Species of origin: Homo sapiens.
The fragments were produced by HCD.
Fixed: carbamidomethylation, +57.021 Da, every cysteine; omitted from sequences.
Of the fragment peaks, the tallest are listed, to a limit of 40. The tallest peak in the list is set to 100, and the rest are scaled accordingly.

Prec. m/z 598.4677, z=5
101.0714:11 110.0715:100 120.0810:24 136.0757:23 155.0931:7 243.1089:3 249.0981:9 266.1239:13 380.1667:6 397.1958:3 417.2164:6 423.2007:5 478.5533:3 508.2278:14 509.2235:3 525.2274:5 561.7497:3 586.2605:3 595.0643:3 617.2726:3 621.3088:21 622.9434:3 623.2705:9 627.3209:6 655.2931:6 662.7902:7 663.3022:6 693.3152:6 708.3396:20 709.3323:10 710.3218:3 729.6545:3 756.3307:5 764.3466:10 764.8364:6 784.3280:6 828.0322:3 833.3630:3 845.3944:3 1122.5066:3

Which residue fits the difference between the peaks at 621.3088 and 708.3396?
gap=87.0308; residue=serine (S); residue mass=87.0320

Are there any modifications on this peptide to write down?
None to report.

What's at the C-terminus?
Arginine, written R.

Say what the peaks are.
* 101.0714 = imm Q
* 110.0715 = imm H
* 120.0810 = imm F
* 136.0757 = imm Y
* 243.1089 = int QGG
* 249.0981 = b2-NH3
* 266.1239 = b2
* 380.1667 = b4
* 417.2164 = y4
* 423.2007 = y8^2
* 508.2278 = b5
* 525.2274 = b9^2
* 561.7497 = y10^2
* 595.0643 = prec-NH3^5
* 617.2726 = y11-NH3^2
* 621.3088 = y6
* 622.9434 = b16^3
* 655.2931 = b6
* 662.7902 = b11^2
* 708.3396 = y7
* 764.3466 = y14^2
* 784.3280 = b7
* 845.3944 = y8
* 1122.5066 = y10

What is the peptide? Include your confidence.
HQGGQFEQHFQHGGYQYNHSGFGQGR (99%)

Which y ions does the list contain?
y4, y6, y7, y8, y10 and y14.

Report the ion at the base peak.
The peak at m/z 110.0715 comes from imm H, that is, the immonium ion of histidine.

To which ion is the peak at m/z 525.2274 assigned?
m/z 525.2274 corresponds to b9^2, i.e. the first 9 residues (HQGGQFEQH), charge 2+.

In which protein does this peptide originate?
Protein FAM98A (FAM98A, Q8NCA5), residues 489 to 514.